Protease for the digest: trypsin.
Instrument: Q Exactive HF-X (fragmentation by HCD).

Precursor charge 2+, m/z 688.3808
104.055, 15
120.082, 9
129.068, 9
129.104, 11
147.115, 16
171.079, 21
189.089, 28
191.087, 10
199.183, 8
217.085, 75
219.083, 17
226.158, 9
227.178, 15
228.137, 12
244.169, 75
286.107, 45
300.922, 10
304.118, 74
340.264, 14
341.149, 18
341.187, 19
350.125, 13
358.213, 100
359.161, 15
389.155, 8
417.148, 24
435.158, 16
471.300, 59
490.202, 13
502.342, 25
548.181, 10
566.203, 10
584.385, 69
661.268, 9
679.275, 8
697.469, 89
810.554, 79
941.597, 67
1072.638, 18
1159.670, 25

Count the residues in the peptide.
12 amino acid residues.

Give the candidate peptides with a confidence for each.
TDSMMLLLINPK
Estimated confidence: 99%
Other candidates: none

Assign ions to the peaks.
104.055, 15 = Imm-M
120.082, 9 = unassigned
129.068, 9 = unassigned
129.104, 11 = y1-H2O
147.115, 16 = y1
171.079, 21 = unassigned
189.089, 28 = a2
191.087, 10 = SM-CO internal
199.183, 8 = LL-CO internal
217.085, 75 = b2
219.083, 17 = SM internal
226.158, 9 = y2-H2O
227.178, 15 = LL internal
228.137, 12 = IN internal
244.169, 75 = y2
286.107, 45 = b3-H2O
300.922, 10 = unassigned
304.118, 74 = b3
340.264, 14 = LLL internal
341.149, 18 = unassigned
341.187, 19 = y3-NH3
350.125, 13 = SMM internal
358.213, 100 = y3
359.161, 15 = unassigned
389.155, 8 = unassigned
417.148, 24 = b4-H2O
435.158, 16 = b4
471.300, 59 = y4
490.202, 13 = unassigned
502.342, 25 = unassigned
548.181, 10 = unassigned
566.203, 10 = b5
584.385, 69 = y5
661.268, 9 = unassigned
679.275, 8 = unassigned
697.469, 89 = y6
810.554, 79 = y7
941.597, 67 = y8
1072.638, 18 = y9
1159.670, 25 = y10

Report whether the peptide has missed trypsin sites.
None were missed.

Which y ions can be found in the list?
y1, y2, y3, y4, y5, y6, y7, y8, y9 and y10.